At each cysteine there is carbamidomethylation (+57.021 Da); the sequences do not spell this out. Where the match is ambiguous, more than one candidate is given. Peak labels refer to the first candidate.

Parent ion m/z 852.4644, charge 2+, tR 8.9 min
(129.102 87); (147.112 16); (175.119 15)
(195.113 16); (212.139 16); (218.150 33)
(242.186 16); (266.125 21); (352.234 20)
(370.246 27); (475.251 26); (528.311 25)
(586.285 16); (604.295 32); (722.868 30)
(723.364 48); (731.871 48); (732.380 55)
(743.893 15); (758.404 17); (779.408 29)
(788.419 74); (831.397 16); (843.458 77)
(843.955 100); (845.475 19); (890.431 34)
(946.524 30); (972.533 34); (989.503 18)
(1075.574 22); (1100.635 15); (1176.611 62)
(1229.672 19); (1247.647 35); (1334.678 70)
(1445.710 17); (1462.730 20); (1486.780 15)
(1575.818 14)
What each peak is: {"147.11": "y1", "218.15": "y2", "475.25": "y4", "604.30": "y5", "732.38": "y6", "845.48": "y7", "946.52": "y8", "1075.57": "y9", "1176.61": "y10", "1247.65": "y11", "1334.68": "y12", "1462.73": "y13", "731.87": "y13^2", "1575.82": "y14", "788.42": "y14^2", "242.19": "b2", "370.25": "b3", "528.31": "b5", "758.40": "b7", "972.53": "b9", "1100.64": "b10", "1229.67": "b11", "1486.78": "b13", "743.89": "b13^2", "779.41": "b14^2", "129.10": "y1-18", "586.29": "y5-18", "1445.71": "y13-17", "722.87": "y13-18^2", "723.36": "y13-17^2", "352.23": "b3-18", "843.46": "precursor-18^2", "843.96": "precursor-17^2"}
Peptide: KLQSATETLKEQEAK (near certain)
Formula: C72H126N20O27 | Monoisotopic mass: 1702.9101 Da | Share of listed intensity explained: 90% | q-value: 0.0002 | From protein: Rootletin (CROCC, A0A2B4S4W2) | Organism: Stylophora pistillata

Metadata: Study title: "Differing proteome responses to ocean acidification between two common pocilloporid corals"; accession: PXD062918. Sample origin: Stylophora pistillata. Sample conditions: material: whole body tissue; treatment: seawater pCO2 ~940 ppm; time: 62 days; medium: seawater at 28 C; method: Q Exactive HF, label-free. Peptides were produced with trypsin as the protease. Which fragmentation method? HCD.